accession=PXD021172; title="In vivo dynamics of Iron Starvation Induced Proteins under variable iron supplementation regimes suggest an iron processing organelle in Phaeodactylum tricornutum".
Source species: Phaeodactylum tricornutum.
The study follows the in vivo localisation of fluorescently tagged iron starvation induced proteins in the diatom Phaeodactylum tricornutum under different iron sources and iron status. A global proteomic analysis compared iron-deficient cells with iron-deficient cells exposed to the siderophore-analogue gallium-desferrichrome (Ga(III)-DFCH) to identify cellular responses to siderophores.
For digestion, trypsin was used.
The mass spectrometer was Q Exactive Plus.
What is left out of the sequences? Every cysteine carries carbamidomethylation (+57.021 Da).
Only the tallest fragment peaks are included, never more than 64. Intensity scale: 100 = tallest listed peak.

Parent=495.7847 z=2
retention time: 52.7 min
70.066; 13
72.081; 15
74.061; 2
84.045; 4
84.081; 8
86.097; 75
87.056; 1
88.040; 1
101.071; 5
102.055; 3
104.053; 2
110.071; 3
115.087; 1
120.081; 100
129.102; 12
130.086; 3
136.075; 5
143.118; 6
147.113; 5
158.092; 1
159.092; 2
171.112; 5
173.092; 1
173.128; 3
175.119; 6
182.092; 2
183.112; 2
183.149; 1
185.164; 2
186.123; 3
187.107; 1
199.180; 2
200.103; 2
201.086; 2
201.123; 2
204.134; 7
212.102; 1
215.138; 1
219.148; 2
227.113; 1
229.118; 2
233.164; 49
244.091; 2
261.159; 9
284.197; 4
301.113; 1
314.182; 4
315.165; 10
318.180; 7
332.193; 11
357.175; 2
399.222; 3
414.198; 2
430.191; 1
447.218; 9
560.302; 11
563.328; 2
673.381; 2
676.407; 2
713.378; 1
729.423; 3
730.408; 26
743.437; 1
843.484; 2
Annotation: y1 +K at 147.11; y2 +G at 204.13; y3 +Q at 332.19; y4 +D at 447.22; y5 +L at 560.30; y6 +I at 673.38; y7 +G at 730.41; y8 +L at 843.48; b2 +FL at 261.16; b3 +G at 318.18; y1-H2O at 129.10; y1-NH3 at 130.09; y2-H2O at 186.12; y2-NH3 at 187.11; y3-H2O at 314.18; y3-NH3 at 315.17; y4-NH3 at 430.19; y7-NH3 at 713.38; a2 at 233.16; int. LG-CO at 143.12; int. LG at 171.11; int. LD-CO at 201.12; int. LD at 229.12; int. DQ at 244.09; int. LGI at 284.20; int. DQG at 301.11; int. LDQ at 357.18; int. GILD at 399.22; int. LDQG at 414.20; immonium Q-NH3 at 84.05; immonium K-NH3 at 84.08; immonium L/I at 86.10; immonium D at 88.04; immonium Q at 101.07; immonium F at 120.08
Top hit: FLGILDQGK
Chance of being right: 99%
Elemental formula: C46H75N11O13
Precursor mass error: +0.3 ppm
Intensity explained: 82%
Bonds covered: 8 of 8
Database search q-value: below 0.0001
From protein: PCI domain-containing protein (PTTT1_LOCUS39520, A0A8J9TBQ1)
Protein positions: 109-117
Species: Phaeodactylum tricornutum
Measured neutral mass: 989.555 Da
Order not fixed by the main ion series: none